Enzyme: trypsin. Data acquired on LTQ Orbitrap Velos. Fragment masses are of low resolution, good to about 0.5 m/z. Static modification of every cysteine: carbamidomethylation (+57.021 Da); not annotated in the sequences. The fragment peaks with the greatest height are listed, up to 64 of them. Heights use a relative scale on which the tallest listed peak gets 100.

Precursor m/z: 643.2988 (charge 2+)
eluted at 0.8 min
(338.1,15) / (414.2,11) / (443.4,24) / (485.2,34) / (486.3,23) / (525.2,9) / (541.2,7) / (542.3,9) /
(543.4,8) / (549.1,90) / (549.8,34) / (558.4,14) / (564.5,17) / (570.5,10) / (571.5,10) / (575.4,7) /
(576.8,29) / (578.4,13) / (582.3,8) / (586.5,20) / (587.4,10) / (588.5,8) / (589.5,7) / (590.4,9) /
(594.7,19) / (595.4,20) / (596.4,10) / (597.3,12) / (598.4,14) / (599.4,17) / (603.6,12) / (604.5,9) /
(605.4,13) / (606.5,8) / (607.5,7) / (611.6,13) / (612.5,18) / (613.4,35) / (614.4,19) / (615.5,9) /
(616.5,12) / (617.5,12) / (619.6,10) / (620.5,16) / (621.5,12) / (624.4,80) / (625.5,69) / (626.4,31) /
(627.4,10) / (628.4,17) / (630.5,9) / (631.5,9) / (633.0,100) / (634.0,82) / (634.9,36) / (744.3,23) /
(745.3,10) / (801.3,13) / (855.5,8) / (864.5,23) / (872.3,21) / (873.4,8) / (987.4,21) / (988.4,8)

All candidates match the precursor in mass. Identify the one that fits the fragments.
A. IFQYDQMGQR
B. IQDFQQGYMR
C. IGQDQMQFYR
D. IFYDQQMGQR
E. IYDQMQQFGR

C; IGQDQMQFYR.

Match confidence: 0.99
Peak labels:
* 338.1 = y2
* 414.2 = b4
* 485.2 = y3
* 525.2 = b5-NH3
* 542.3 = b5
* 558.4 = y8(2+)
* 613.4 = y4
* 744.3 = y5
* 745.3 = y5 13C
* 801.3 = b7
* 872.3 = y6
* 873.4 = y6 13C
* 987.4 = y7
* 988.4 = y7 13C